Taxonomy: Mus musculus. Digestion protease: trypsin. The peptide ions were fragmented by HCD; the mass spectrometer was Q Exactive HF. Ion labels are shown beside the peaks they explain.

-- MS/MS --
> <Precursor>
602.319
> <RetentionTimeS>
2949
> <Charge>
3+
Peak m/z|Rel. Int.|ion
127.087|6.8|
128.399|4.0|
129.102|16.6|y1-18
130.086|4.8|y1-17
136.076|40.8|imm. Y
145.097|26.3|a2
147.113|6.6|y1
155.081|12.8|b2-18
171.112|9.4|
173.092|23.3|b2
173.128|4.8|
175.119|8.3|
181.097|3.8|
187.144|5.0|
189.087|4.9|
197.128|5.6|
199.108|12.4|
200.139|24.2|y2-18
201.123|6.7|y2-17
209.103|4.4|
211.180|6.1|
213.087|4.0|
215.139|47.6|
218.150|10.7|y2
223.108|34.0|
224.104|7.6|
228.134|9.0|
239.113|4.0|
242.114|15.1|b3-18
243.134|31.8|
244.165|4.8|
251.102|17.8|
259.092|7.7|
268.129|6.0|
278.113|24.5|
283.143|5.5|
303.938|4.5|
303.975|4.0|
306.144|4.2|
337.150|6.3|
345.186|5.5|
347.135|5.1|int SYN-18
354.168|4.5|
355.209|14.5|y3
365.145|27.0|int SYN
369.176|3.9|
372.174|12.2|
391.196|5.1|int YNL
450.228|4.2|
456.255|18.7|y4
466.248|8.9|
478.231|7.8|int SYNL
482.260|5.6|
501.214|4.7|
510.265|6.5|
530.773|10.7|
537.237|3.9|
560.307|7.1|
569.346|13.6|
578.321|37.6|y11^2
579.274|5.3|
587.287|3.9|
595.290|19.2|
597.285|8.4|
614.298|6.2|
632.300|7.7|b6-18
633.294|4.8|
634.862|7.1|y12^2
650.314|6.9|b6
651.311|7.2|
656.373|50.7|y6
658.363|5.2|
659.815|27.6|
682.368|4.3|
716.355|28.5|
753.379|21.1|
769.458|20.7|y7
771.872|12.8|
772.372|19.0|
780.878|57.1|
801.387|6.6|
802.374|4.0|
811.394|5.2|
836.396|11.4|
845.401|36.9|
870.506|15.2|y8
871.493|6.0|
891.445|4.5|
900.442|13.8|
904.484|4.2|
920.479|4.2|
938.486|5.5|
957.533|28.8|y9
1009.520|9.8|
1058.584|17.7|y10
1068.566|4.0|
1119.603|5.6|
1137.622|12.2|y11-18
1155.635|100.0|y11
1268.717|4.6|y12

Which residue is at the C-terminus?
Lysine, K.

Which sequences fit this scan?
ATSYNLPTSTLSLTHAK - very strong, 99%

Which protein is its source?
Nebulin (Neb, A0A571BF58), residues 5437 to 5453.

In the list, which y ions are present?
y1, y2, y3, y4, y6, y7, y8, y9, y10, y11 and y12.